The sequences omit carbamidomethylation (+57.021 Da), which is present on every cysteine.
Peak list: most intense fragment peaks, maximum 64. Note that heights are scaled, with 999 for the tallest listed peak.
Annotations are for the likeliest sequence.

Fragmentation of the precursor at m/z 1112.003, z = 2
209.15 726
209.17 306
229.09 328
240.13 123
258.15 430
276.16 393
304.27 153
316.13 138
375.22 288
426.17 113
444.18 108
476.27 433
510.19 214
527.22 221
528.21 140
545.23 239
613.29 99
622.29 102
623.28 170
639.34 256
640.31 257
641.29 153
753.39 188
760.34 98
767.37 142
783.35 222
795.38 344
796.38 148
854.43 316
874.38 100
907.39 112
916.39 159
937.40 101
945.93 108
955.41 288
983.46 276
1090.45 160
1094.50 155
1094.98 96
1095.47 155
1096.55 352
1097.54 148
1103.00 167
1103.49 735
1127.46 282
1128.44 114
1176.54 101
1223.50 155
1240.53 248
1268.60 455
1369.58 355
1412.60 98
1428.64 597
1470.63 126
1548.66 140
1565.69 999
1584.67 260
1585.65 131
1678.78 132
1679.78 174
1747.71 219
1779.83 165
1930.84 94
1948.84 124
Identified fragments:
276.16 → y2 +EK
375.22 → y3 +V
476.27 → y4 +T
639.34 → y5 +Y
753.39 → y6 +N
854.43 → y7 +T
983.46 → y8 +E
1096.55 → y9 +I
1268.60 → y11 +GD
1428.64 → y12 +C
1565.69 → y13 +H
783.35 → y13++
1678.78 → y14 +I
1779.83 → y15 +T
229.09 → b2 +NN
316.13 → b3 +S
444.18 → b4 +Q
545.23 → b5 +T
795.38 → b7 +IH
955.41 → b8 +C
1127.46 → b10 +GD
1240.53 → b11 +I
1369.58 → b12 +E
1470.63 → b13 +T
1584.67 → b14 +N
1747.71 → b15 +Y
874.38 → b15++
258.15 → y2-H2O
1548.66 → y13-NH3
945.93 → y16-NH3++
426.17 → b4-H2O
527.22 → b5-H2O
528.21 → b5-NH3
640.31 → b6-H2O
641.29 → b6-NH3
937.40 → b8-H2O
1223.50 → b11-NH3
916.39 → b16-NH3++
1930.84 → b17-NH3
1103.00 → precursor-H2O++
1103.49 → precursor-NH3++
1679.78 → y14 isotope
Top hit: NNSQTIHCGDIETNYTVEK
ID confidence: 99%
Modifications: only the fixed ones
Chemical formula: C91H143N27O36S
Calculated mass: 2221.9910 Da
Cleavages seen: 15 of 18
Protein: FAD Malate-dehydrogenase (MDH-FAD) (TGGT1_288500, S7VY67)
Species: Toxoplasma gondii
Stretches of unproven order: G9-D10, E18-K19

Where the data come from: Material from Toxoplasma gondii GT1 was analysed. Sample details: material: tachyzoites. The digest was prepared with trypsin. For these measurements the instrument was Q Exactive.